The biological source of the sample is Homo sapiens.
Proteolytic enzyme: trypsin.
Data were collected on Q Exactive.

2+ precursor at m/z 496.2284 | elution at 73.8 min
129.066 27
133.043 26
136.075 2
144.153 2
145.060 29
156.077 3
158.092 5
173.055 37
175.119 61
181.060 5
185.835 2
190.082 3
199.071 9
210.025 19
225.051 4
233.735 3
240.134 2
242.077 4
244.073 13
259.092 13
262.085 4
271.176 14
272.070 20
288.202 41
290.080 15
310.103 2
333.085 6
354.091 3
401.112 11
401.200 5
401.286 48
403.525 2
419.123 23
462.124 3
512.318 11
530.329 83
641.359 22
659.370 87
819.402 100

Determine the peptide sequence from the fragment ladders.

The precursor at m/z 496.2284, charge 2+, has a neutral mass of 990.442 Da.

y-ion ladder, read starting at the C-terminus, from H2O plus a proton (19.018):
y1 175.119: +156.101 = R
y2 288.202: +113.083 = L/I
y3 401.286: +113.084 = L/I
y4 530.329: +129.043 = E
y5 659.370: +129.041 = E
y6 819.402: +160.032 = C(+57.02)
Intact peptide (MH+) less the final y ion: 172.05 = possibly D + G (order not shown)

b series, read from the N-terminus, starting from a proton (1.007):
b ion 173.055: +172.048 = possibly D + G (order not shown)
b ion 333.085: +160.030 = C(+57.02)
b ion 462.124: +129.039 = E

Putting the steps together: [172.048 Da]C[Carbamidomethyl]EELLR. This is not a full sequence. Leu and Ile weigh the same, so both are written L.

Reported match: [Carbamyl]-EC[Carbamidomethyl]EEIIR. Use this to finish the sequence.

[Carbamyl]-E accounts for the 172.048 gap (calc. 172.048).
The peptide's calculated mass is 990.444 Da.

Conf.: high
Labelled peaks: 175.12 (y1); 288.20 (y2); 401.29 (y3); 530.33 (y4); 659.37 (y5); 819.40 (y6); 173.06 (b1); 333.09 (b2); 462.12 (b3); 158.09 (y1-NH3); 271.18 (y2-NH3); 512.32 (y4-H2O); 641.36 (y5-H2O); 401.20 (y6-H2O++); 145.06 (a1); 259.09 (EE internal); 262.09 (C[Carbamidomethyl]E-CO internal); 272.07 (C[Carbamidomethyl]E-H2O internal); 290.08 (C[Carbamidomethyl]E internal); 401.11 (C[Carbamidomethyl]EE-H2O internal); 419.12 (C[Carbamidomethyl]EE internal); 133.04 (immonium C(cam))